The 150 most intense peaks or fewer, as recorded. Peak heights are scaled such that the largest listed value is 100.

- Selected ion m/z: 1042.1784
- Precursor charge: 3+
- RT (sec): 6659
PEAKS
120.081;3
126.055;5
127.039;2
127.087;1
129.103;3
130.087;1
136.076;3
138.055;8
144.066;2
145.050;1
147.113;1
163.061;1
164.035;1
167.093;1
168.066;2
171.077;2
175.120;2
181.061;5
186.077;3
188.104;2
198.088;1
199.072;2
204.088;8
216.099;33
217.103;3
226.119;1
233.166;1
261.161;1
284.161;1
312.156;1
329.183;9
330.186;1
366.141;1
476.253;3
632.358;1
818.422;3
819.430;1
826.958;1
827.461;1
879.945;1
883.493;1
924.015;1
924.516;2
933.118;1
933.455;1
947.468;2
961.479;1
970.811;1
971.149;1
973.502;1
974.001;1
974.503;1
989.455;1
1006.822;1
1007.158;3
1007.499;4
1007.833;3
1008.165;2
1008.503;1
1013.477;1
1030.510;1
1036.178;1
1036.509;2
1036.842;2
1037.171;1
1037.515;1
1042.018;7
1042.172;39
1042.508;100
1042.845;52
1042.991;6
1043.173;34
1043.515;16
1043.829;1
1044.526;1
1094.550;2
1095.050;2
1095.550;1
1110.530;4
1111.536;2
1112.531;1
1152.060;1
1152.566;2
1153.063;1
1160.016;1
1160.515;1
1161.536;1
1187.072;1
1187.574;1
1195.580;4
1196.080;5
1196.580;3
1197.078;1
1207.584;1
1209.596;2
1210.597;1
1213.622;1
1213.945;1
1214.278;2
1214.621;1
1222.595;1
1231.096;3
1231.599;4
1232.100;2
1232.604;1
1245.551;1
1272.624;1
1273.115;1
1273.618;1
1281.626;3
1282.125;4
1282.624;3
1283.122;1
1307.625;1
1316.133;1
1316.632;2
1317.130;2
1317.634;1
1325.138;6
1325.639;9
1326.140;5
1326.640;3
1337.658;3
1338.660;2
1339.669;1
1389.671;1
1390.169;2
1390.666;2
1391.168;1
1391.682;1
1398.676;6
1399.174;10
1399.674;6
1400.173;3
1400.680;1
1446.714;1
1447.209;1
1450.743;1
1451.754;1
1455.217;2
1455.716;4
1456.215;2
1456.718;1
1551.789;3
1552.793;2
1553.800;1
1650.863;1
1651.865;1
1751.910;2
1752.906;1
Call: SQIFSTASDNQH(cam)TVTIQVYEGERPMTK (0.90)
Molecular formula: C133H210N38O47S
Explained intensity: 79%
Cleavages seen: 21 of 26
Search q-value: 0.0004
Order not shown by the fragments: S1-Q2, N10-Q11, G21-E22, P24-T26
Labelled peaks: 120.081: Imm-F, 129.103: y1-H2O, 130.087: y1-NH3, 136.076: Imm-Y, 147.113: y1, 188.104: a2, 198.088: b2-H2O, 199.072: b2-NH3, 216.099: b2, 217.103: b2 13C, 233.166: int(IF-CO), 261.161: int(IF), 312.156: b3-NH3, 329.183: b3, 330.186: b3 13C, 476.253: b4, 632.358: y5, 818.422: y7, 819.430: y7 13C, 947.468: y8, 973.502: y16 2+, 974.001: y16 2+ 13C, 974.503: y16 2+ 13C2, 1036.178: p-H2O 3+, 1036.509: p-H2O 3+ 13C, 1036.842: p-H2O 3+ 13C2, 1037.171: p-H2O 3+ 13C3, 1042.172: p 3+, 1042.508: p 3+ 13C, 1042.845: p 3+ 13C2, 1043.173: p 3+ 13C3, 1094.550: y18 2+, 1095.050: y18 2+ 13C, 1095.550: y18 2+ 13C2, 1110.530: y9, 1111.536: y9 13C, 1112.531: y9 13C2, 1152.060: y19 2+, 1152.566: y19 2+ 13C, 1153.063: y19 2+ 13C2, 1195.580: y20 2+, 1196.080: y20 2+ 13C, 1196.580: y20 2+ 13C2, 1197.078: y20 2+ 13C3, 1209.596: y10, 1210.597: y10 13C, 1222.595: y21-NH3 2+, 1231.096: y21 2+, 1231.599: y21 2+ 13C, 1232.100: y21 2+ 13C2, 1232.604: y21 2+ 13C3, 1272.624: y22-H2O 2+, 1273.115: y22-H2O 2+ 13C, 1273.618: y22-H2O 2+ 13C2, 1281.626: y22 2+, 1282.125: y22 2+ 13C, 1282.624: y22 2+ 13C2, 1283.122: y22 2+ 13C3, 1316.133: b23-H2O 2+, 1316.632: b23-NH3 2+, 1317.130: b23-NH3 2+ 13C, 1317.634: b23-NH3 2+ 13C2, 1325.138: b23 2+, 1325.639: b23 2+ 13C, 1326.140: b23 2+ 13C2, 1326.640: b23 2+ 13C3, 1337.658: y11, 1338.660: y11 13C, 1339.669: y11 13C2, 1389.671: y24-H2O 2+, 1390.169: y24-H2O 2+ 13C, 1390.666: y24-H2O 2+ 13C2, 1391.168: y24-H2O 2+ 13C3, 1398.676: y24 2+, 1399.174: y24 2+ 13C, 1399.674: y24 2+ 13C2, 1400.173: y24 2+ 13C3, 1446.714: y25-NH3 2+, 1447.209: y25-NH3 2+ 13C, 1450.743: y12, 1451.754: y12 13C, 1455.217: y25 2+, 1455.716: y25 2+ 13C, 1456.215: y25 2+ 13C2, 1456.718: y25 2+ 13C3, 1551.789: y13, 1552.793: y13 13C, 1553.800: y13 13C2, 1650.863: y14, 1651.865: y14 13C, 1751.910: y15, 1752.906: y15 13C

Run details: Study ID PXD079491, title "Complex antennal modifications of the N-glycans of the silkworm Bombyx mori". Material from Bombyx mori was analysed. The sample: extract: HILIC glycopeptide enrichment, trypsin in-solution digest. The protease used was trypsin. Instrument: Q Exactive HF (fragmentation by HCD).